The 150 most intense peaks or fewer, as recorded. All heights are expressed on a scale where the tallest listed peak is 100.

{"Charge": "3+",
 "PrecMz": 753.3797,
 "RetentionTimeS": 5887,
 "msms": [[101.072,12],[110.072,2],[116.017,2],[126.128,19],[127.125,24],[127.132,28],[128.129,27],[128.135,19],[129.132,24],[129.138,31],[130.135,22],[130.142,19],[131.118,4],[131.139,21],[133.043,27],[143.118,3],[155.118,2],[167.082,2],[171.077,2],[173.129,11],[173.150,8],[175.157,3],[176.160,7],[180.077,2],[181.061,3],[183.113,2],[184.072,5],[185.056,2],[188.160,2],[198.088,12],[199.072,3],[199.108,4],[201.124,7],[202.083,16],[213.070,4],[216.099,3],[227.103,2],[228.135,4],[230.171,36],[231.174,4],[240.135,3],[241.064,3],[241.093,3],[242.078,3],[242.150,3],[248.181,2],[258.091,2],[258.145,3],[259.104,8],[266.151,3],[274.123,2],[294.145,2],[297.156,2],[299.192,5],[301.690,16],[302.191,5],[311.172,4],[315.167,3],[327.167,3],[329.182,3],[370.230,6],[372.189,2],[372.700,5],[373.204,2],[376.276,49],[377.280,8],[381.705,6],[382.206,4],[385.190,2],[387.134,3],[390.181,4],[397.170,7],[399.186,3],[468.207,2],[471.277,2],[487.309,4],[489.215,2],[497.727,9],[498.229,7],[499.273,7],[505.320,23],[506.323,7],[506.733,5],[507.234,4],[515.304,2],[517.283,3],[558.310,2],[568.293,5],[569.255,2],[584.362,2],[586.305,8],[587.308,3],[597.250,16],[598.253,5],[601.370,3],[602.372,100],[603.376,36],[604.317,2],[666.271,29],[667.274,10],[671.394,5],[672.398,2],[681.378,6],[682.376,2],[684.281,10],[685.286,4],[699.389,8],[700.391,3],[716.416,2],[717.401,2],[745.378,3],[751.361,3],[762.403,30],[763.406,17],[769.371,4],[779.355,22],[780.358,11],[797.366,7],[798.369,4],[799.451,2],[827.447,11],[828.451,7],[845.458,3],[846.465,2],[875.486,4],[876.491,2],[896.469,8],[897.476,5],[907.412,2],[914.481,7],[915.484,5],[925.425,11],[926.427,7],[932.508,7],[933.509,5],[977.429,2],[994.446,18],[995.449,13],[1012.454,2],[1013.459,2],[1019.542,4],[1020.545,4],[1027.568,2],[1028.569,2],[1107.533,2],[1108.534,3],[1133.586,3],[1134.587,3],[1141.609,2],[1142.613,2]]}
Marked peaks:
376.276,y1
505.320,y2
602.372,y3
301.690,y3++
762.403,y4
381.705,y4++
875.486,y5
932.508,y6
1019.542,y7
1133.586,y8
397.170,b1
468.207,b2
597.250,b3
684.281,b4
797.366,b5
925.425,b6
1012.454,b7
487.309,y2-H2O
584.362,y3-H2O
745.378,y4-NH3
372.700,y4-H2O++
370.230,b2-H3PO4
499.273,b3-H3PO4
586.305,b4-H3PO4
666.271,b4-H2O
699.389,b5-H3PO4
779.355,b5-H2O
827.447,b6-H3PO4
907.412,b6-H2O
914.481,b7-H3PO4
994.446,b7-H2O
1027.568,b8-H3PO4
1107.533,b8-H2O
1141.609,b9-H3PO4
569.255,a3
769.371,a5
173.129,int SL-CO
183.113,int SL-H2O
184.072,int NS-H2O
198.088,int QS-H2O
199.108,int PE-CO
201.124,int SL
202.083,int NS
216.099,int QS
227.103,int PE
228.135,int LN
240.135,int SGL-H2O
241.093,int NSG-H2O
242.150,int LQ
258.091,int C(cam)P
258.145,int SGL
259.104,int NSG
274.123,int LC(cam)
297.156,int SLN-H2O
311.172,int SLQ-H2O
315.167,int SLN
329.182,int SLQ
372.189,int LNSG
387.134,int C(cam)PE
101.072,immonium Q
133.043,immonium C(cam)
230.171,intact tag
126.128,reporter
127.125,reporter
127.132,reporter
128.129,reporter
128.135,reporter
129.132,reporter
129.138,reporter
130.135,reporter
130.142,reporter
131.139,reporter
231.174,intact tag isotope
302.191,y3++ isotope
373.204,y4-H2O++ isotope
377.280,y1 isotope
382.206,y4++ isotope
506.323,y2 isotope
587.308,b4-H3PO4 isotope
598.253,b3 isotope
603.376,y3 isotope
667.274,b4-H2O isotope
685.286,b4 isotope
700.391,b5-H3PO4 isotope
763.406,y4 isotope
780.358,b5-H2O isotope
798.369,b5 isotope
828.451,b6-H3PO4 isotope
876.491,y5 isotope
915.484,b7-H3PO4 isotope
926.427,b6 isotope
933.509,y6 isotope
995.449,b7-H2O isotope
1013.459,b7 isotope
1020.545,y7 isotope
1028.569,b8-H3PO4 isotope
1108.534,b8-H2O isotope
1134.587,y8 isotope
1142.613,b9-H3PO4 isotope
Potential peptides:
- (tmt)-S(ph)AESLQSLNSGLC(cam)PEK(tmt): 99%
PTMs: a TMT 6/10/11-plex tag on the N-terminus, phosphorylation on S1, carbamidomethylation on C13 and a TMT 6/10/11-plex tag on K16
Chemical formula: C86[13C]8H159N22[15N]2O35PS
Mass error: +4.7 ppm
Explained intensity: 86%
Bonds covered: 15 of 15
Source protein: Prickle-like protein 1 (Prickle1, Q3U5C7)
Residues: 592-607
Organism: Mus musculus
Measured neutral mass: 2257.117 Da
Residues the ladder does not order: none

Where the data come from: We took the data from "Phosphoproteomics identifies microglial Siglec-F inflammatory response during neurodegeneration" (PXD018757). The biological source of the sample is Mus musculus. The sample: method: TMT labelled, phosphopeptide enrichment, LC-MS/MS. The protease here was trypsin. Frag. method: HCD.